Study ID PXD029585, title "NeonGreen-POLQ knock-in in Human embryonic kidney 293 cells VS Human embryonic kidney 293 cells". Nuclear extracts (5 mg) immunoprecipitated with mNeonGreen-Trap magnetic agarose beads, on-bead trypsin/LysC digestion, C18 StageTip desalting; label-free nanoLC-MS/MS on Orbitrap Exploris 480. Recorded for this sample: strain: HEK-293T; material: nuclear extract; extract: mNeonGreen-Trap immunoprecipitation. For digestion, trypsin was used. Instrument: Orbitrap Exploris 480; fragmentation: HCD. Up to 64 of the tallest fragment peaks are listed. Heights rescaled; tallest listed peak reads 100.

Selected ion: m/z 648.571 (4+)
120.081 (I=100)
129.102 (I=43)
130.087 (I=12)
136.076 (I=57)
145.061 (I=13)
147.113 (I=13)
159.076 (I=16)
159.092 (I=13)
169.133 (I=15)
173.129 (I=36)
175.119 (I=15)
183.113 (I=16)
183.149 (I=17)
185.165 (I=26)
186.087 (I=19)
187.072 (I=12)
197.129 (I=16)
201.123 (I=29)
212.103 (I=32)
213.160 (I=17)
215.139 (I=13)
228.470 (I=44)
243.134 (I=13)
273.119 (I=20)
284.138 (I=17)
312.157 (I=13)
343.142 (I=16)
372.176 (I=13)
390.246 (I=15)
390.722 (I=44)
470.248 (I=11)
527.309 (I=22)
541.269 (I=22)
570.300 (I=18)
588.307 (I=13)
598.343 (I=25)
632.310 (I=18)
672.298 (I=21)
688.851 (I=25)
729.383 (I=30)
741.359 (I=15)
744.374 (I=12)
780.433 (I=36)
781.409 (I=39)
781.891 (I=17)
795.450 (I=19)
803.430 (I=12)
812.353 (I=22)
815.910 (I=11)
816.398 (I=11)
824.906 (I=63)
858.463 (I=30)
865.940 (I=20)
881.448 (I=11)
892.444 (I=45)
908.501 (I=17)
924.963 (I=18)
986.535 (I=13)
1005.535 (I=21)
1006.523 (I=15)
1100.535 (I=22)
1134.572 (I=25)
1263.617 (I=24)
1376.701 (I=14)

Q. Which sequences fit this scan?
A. LSEPNMASISGQLEELYMAHSRK
Probability correct: 99%

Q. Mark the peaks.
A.
mz,ion
147.113,y1+ +K
390.246,y3+ +SR
527.309,y4+ +H
598.343,y5+ +A
729.383,y6+ +M
892.444,y7+ +Y
1005.535,y8+ +L
1134.572,y9+ +E
1263.617,y10+ +E
632.310,y10++
1376.701,y11+ +L
688.851,y11++
824.906,y14++ +SGQ
881.448,y15++ +I
924.963,y16++ +S
201.123,b2+ +LS
672.298,b6+
129.102,y1-H2O+
130.087,y1-NH3+
744.374,y12-NH3++
815.910,y14-H2O++
816.398,y14-NH3++
183.113,b2-H2O+
312.157,b3-H2O+
812.353,b8-H2O+
173.129,a2+
145.061,int. SG
159.076,int. AS
186.087,int. GQ
212.103,int. PN
215.139,int. LE-CO
243.134,int. LE
273.119,int. SGQ
343.142,int. PNM
372.176,int. LEE
136.076,imm. Y

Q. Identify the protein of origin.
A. Nucleolar MIF4G domain-containing protein 1 (NOM1, Q5C9Z4), residues 372 to 394.